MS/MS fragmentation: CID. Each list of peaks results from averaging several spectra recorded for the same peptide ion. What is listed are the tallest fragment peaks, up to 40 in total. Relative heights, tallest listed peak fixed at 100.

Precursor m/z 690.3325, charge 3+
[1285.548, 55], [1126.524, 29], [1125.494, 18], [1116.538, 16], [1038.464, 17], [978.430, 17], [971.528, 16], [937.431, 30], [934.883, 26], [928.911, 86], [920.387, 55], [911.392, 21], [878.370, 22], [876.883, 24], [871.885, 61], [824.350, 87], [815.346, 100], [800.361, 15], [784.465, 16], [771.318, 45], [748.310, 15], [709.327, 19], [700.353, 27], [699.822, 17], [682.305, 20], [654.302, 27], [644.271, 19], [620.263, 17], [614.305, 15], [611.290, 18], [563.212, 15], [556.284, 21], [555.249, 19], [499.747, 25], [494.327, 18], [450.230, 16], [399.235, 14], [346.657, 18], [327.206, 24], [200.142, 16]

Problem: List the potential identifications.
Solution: LVNLAC[Carbamidomethyl]LC[Carbamidomethyl]STIDDYHFK
Estimated probability: 0.99

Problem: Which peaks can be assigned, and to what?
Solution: 327.206 b3, 346.657 y5-NH3++, 563.212 internal DYHF, 654.302 b6-NH3, 699.822 y11++, 709.327 y5, 771.318 y12-NH3++, 815.346 y13++, 824.350 y6, 871.885 y14++, 920.387 y7-NH3, 928.911 y15++, 937.431 y7, 978.430 y16++, 1038.464 y8, 1125.494 y9, 1285.548 y10

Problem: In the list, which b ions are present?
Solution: b3.

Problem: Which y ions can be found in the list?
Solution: y5, y6, y7, y8, y9, y10, y11, y13, y14, y15 and y16.

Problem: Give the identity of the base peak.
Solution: The annotation at m/z 815.346 is y13++, which stands for the last 13 residues (ACLCSTIDDYHFK), charge 2+.

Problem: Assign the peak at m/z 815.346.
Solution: The peak at m/z 815.346 is y13++: the last 13 residues (ACLCSTIDDYHFK), charge 2+.